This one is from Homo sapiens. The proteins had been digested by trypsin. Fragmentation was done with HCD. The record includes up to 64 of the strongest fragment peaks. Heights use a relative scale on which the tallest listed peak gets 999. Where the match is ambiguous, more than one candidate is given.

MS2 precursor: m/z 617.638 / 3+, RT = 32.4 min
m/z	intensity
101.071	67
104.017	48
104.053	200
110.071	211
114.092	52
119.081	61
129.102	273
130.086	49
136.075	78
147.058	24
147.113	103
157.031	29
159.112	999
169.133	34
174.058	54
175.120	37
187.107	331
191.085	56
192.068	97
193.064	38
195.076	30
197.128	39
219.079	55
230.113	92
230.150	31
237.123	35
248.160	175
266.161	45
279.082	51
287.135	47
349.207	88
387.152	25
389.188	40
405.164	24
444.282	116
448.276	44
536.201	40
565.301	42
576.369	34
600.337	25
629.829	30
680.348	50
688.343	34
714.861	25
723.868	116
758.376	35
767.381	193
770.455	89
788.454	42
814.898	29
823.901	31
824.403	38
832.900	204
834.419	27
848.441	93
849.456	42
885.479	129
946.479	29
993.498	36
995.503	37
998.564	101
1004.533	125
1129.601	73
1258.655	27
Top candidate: SVMSSTEMIN[Deamidated]GHKVTTK, 0.99
Mods: deamidation on N10 | Chemical formula: C76H131N21O28S2 | Monoisotopic mass: 1849.8914 Da | Share of listed intensity explained: 70% | Bonds covered: 14 of 16 | Organism: Homo sapiens | Observed mass: 1849.892 Da | Residues the ladder does not order: S1-V2, G11-H12
Fragment assignments: 104.05 is Imm-M, 110.07 is Imm-H, 129.10 is y1-H2O, 130.09 is y1-NH3, 147.11 is y1, 159.11 is a2, 187.11 is b2, 191.09 is internal MS-CO, 219.08 is internal MS, 230.15 is y2-H2O, 248.16 is y2, 266.16 is internal HK, 349.21 is y3, 405.16 is internal SSTE, 448.28 is y4, 565.30 is y10++, 576.37 is y5, 629.83 is y11++, 680.35 is y12++, 714.86 is y13-H2O++, 723.87 is y13++, 758.38 is y14-H2O++, 767.38 is y14++, 770.46 is y7, 823.90 is y15-H2O++, 824.40 is y15-H2O++ isotope, 832.90 is y15++, 885.48 is y8, 998.56 is y9, 1129.60 is y10, 1258.66 is y11